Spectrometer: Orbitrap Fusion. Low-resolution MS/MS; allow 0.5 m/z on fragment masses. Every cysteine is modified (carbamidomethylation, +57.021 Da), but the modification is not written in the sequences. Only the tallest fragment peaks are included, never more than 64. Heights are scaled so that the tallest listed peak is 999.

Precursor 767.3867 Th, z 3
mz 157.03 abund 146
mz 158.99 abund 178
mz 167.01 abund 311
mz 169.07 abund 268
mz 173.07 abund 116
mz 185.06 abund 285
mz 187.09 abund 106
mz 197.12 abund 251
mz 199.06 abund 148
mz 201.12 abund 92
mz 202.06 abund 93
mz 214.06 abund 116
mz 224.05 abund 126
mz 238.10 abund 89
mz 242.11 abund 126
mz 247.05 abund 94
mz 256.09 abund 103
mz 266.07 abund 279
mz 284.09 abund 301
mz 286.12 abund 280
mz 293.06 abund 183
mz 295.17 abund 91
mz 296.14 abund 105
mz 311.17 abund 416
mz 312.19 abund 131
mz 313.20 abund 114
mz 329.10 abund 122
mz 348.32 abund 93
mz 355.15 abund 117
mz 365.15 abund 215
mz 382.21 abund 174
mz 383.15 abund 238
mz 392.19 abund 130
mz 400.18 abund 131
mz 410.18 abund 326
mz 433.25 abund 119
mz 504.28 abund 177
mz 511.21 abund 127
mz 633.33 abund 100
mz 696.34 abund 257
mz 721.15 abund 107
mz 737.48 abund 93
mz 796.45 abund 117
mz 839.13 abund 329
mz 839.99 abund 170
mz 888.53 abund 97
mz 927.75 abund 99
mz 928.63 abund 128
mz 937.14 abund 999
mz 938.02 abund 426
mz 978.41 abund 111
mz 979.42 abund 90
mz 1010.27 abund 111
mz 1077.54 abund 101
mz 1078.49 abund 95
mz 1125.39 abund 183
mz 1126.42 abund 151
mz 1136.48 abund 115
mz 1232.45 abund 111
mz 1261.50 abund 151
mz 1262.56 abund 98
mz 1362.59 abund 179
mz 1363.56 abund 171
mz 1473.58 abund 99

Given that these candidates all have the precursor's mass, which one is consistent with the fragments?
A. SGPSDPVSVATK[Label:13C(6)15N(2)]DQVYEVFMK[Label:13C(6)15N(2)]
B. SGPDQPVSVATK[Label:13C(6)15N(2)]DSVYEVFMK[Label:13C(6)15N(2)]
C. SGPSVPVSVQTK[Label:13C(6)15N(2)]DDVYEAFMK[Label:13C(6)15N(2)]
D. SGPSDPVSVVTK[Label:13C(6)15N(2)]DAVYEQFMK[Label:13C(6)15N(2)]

Best fit: C
Matched b and y ions by option: 7 for A, 9 for B, 16 for C and 7 for D.

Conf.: 0.99
Assigned peaks: {"a3+": 214.06, "b3-H2O+": 224.05, "b3+": 242.11, "y2+": 286.12, "b4+": 329.10, "a5+": 400.18, "b5-H2O+": 410.18, "y3+": 433.25, "y4+": 504.28, "b11-H2O++": 511.21, "y5+": 633.33, "y6+": 796.45, "y14++": 839.13, "y15++": 888.53, "y16++": 937.14, "y8+": 1010.27, "y9+": 1125.39, "y9+ isotope": 1126.42, "y10+": 1261.50, "y10+ isotope": 1262.56, "y11+": 1362.59, "y11+ isotope": 1363.56, "y12-NH3+": 1473.58}